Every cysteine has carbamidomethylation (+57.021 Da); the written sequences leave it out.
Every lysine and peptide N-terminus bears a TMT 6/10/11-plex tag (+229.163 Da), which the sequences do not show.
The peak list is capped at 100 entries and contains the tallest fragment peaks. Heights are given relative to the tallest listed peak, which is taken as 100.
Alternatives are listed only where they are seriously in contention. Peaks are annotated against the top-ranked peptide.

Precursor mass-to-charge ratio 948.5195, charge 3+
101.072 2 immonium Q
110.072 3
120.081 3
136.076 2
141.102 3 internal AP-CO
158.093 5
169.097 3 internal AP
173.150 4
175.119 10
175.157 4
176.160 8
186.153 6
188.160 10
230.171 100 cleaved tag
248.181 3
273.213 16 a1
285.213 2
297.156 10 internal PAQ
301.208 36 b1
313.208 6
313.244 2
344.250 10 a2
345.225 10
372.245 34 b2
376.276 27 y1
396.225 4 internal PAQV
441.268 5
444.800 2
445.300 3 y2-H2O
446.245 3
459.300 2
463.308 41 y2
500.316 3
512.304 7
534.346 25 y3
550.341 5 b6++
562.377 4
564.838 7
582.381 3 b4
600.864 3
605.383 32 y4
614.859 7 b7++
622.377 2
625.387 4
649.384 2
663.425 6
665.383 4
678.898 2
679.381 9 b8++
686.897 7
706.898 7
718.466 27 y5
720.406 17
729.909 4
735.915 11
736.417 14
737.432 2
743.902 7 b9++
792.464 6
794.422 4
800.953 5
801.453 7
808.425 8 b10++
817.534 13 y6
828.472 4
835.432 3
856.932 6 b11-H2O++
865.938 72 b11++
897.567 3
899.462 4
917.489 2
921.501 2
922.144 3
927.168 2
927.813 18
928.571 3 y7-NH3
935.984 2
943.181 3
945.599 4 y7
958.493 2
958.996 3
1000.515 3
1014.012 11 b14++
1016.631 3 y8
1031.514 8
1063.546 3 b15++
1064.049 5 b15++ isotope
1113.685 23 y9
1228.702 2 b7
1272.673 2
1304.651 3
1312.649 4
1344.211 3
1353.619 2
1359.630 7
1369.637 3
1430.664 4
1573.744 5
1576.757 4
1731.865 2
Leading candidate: AAPLCKEEEEDPAQVLAASK [firm]
Modifications: only the fixed ones | Elemental formula: C115[13C]12H210N27[15N]3O40S | Precursor mass error: +0.4 ppm | Intensity explained: 63% | Protein match: Ubiquitin carboxyl-terminal hydrolase MINDY-2 (Mindy2, Q6PDI6) | Taxon: Mus musculus | Precursor neutral mass: 2842.537 Da | Order taken from the database: P3-L4, C5-K6

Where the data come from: Sample organism: Mus musculus. Recorded for this sample: strain: C57BL/6 background; material: tibialis anterior muscle; health: mixed: healthy and Duchenne muscular dystrophy models; time: 16 weeks of age; multiplexed genotypes: wild type, mdx, mdx52 (3 mice each); fraction: IEF fraction 40. enzyme=trypsin. The instrument was Q Exactive, and the fragmentation method was HCD.